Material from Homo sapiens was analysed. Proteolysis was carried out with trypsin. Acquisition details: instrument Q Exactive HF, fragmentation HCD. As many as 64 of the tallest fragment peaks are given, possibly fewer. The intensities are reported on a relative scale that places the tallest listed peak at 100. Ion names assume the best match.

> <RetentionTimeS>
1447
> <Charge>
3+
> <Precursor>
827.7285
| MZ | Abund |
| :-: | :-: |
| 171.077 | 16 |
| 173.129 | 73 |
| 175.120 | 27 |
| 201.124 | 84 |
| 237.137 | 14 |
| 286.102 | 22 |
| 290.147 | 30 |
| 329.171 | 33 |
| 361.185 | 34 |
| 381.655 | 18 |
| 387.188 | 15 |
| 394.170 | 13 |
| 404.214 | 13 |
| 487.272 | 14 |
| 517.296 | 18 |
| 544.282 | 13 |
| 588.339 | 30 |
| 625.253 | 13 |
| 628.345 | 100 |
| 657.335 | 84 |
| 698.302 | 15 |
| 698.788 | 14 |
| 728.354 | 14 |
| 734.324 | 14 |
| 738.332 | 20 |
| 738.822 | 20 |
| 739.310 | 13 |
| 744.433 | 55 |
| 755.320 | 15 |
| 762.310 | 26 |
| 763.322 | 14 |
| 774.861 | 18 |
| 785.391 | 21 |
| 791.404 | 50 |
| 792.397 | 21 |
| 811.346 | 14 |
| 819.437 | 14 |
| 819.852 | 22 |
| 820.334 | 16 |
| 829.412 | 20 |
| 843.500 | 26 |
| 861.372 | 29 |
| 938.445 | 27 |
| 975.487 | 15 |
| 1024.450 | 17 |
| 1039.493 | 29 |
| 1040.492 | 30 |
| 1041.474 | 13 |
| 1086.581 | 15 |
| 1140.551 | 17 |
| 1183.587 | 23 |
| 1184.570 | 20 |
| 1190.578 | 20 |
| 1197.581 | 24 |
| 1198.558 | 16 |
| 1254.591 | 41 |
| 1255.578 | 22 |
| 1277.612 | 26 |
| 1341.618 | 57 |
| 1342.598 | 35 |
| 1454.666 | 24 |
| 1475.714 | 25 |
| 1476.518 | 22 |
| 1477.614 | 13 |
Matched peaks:
404.21 y3+ +QEK
517.30 y4+ +I
588.34 y5+ +A
744.43 y7+ +GV
843.50 y8+ +V
1086.58 y10+ +NE
394.17 b3+ +(fo)-HID
762.31 b6+ +C(cam)AH
381.66 b6++
861.37 b7+ +V
1024.45 b8+ +Y
698.30 b11++ +QNE
755.32 b12++ +N
819.85 b13++ +E
1039.49 b18++
387.19 y3-NH3+
625.25 b10-NH3++
Possible identities:
1. (fo)-HIDC(cam)AHVYQNENEVGVAIQEK - 80%
2. another sequence or form - 20%
Measured neutral mass: 2480.164 Da